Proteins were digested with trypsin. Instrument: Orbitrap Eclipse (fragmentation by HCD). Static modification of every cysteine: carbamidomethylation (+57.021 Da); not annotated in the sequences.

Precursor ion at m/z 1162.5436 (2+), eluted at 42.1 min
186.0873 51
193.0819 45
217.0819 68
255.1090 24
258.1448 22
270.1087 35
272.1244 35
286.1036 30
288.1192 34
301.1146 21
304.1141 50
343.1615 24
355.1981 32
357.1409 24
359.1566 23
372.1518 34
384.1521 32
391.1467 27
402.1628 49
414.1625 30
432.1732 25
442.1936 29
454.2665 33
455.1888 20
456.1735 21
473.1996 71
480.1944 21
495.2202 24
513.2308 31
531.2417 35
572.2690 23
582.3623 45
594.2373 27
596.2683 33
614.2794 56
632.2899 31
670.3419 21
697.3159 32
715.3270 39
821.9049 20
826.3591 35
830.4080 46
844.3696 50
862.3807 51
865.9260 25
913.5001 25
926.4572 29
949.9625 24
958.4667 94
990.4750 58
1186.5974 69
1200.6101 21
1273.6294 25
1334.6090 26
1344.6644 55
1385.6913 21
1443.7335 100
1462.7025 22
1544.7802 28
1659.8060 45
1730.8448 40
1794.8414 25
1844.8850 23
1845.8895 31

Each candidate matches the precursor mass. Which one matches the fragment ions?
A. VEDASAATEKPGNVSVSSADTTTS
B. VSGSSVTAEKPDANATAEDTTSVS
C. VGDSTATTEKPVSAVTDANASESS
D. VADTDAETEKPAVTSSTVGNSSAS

C

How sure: 99%
Ion assignments:
1443.7335 → b15
958.4667 → b20²⁺
1186.5974 → b12
217.0819 → internal TD
990.4750 → b10
614.2794 → b7-H2O
1344.6644 → b14
862.3807 → b9
186.0873 → internal AN
304.1141 → y3-H2O
844.3696 → b9-H2O
402.1628 → internal TDAN
830.4080 → b17²⁺
1659.8060 → b17
193.0819 → y2
1730.8448 → b18
715.3270 → b8-H2O
531.2417 → b6
270.1087 → internal TDA-H2O
272.1244 → b3
288.1192 → internal TDA
372.1518 → internal DANA
454.2665 → internal EKPV
355.1981 → internal EKP
513.2308 → b6-H2O
632.2899 → b7
1845.8895 → b19 M+1
442.1936 → b5-H2O
1544.7802 → b16
391.1467 → y4-H2O
594.2373 → y6
1334.6090 → y14
865.9260 → b18²⁺
1273.6294 → b13
949.9625 → b20-NH3²⁺
1844.8850 → b19
359.1566 → b4
258.1448 → internal EK
1462.7025 → y15
480.1944 → y5
301.1146 → internal DAN